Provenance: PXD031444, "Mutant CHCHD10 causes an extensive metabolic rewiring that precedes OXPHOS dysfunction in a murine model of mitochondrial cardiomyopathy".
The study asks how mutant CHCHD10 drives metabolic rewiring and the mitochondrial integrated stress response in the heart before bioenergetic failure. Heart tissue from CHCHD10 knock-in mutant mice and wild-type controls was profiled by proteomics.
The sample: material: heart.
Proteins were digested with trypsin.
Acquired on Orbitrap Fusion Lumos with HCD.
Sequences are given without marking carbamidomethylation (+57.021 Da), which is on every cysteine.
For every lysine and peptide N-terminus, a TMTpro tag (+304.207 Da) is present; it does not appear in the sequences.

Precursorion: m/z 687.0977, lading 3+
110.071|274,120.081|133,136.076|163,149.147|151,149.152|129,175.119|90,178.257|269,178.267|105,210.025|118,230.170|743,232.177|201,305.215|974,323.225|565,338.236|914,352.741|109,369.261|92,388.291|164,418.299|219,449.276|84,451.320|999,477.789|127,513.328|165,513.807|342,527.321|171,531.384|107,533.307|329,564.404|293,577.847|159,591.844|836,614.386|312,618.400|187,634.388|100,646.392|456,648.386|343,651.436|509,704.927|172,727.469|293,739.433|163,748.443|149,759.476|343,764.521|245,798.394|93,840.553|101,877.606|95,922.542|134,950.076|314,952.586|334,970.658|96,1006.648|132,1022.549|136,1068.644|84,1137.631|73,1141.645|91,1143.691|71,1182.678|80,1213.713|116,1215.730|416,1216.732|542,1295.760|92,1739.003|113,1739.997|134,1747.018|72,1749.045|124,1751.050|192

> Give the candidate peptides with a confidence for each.
KCGVEIISLK
P(correct): 99%

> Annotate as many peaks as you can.
305.22 → intact tag
369.26 → b1++
449.28 → b2++
451.32 → y1
477.79 → b3++
527.32 → b4++
564.40 → y2
591.84 → b5++
648.39 → b6++
651.44 → y3
704.93 → b7++
739.43 → b8-H2O++
748.44 → b8++
764.52 → y4
877.61 → y5
1006.65 → y6
1182.68 → b5
1295.76 → b6

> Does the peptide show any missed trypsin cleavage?
1 (after K1).

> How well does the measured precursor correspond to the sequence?
Error +1.0 ppm vs. calculated m/z 687.0970.

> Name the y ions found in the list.
y1, y2, y3, y4, y5 and y6.